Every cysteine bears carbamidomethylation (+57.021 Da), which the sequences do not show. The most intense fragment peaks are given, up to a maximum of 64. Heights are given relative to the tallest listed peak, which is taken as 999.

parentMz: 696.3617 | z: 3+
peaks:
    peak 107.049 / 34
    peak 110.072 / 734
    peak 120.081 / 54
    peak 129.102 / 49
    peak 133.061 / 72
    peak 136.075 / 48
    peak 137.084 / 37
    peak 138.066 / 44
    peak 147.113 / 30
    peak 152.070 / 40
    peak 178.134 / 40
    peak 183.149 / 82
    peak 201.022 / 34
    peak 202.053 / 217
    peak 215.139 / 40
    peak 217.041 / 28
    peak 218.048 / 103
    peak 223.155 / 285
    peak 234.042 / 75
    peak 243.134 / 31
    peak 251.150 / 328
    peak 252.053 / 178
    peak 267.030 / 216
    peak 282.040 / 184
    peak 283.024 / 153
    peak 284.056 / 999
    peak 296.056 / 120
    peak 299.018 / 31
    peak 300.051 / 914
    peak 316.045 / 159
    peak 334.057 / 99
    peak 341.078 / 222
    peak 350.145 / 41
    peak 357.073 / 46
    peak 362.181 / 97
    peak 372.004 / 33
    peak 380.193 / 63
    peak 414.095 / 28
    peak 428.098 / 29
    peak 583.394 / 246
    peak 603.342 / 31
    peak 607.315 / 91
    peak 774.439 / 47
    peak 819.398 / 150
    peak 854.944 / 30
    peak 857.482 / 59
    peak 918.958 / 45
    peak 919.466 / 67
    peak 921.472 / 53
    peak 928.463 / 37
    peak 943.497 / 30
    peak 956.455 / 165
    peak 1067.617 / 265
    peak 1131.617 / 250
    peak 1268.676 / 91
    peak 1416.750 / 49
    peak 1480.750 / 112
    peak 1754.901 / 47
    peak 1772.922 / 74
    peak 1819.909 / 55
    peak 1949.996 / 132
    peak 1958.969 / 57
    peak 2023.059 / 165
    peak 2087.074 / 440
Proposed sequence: HLEINPDHPIM[+15.9949]ETLRQK
Confidence: secure, 99%
PTMs: oxidation on M11; Monoisotopic mass: 2086.0630 Da; Mass error: +0.1 ppm; Cleavages seen: 9 of 16; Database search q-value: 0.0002; Taxon: Danio rerio; Stretches of unproven order: I4-N5, P6-D7, P9-I10, E12-Q16
Matched peaks:
147.11	y1
774.44	y6
921.47	y7
1131.62	y9
1268.68	y10
1480.75	y12
918.96	y15(2+)
1950.00	y16
251.15	b2
380.19	b3
607.32	b5
819.40	b7
956.46	b8
129.10	y1-18
857.48	y7-64
1067.62	y9-64
1416.75	y12-64
1772.92	y15-64
1819.91	y15-17
362.18	b3-18
223.16	a2
928.46	a8
2087.07	prec
350.15	int(PDH)
110.07	imm(H)
919.47	y15(2+) 13C

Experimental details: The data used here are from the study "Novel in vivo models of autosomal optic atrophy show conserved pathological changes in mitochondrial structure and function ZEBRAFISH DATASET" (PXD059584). The sample was obtained from Danio rerio. The sample: material: larval heads. Protein digestion was performed with trypsin. Run on Q Exactive. The software merged each recognised isotope cluster into one peak at charge 1.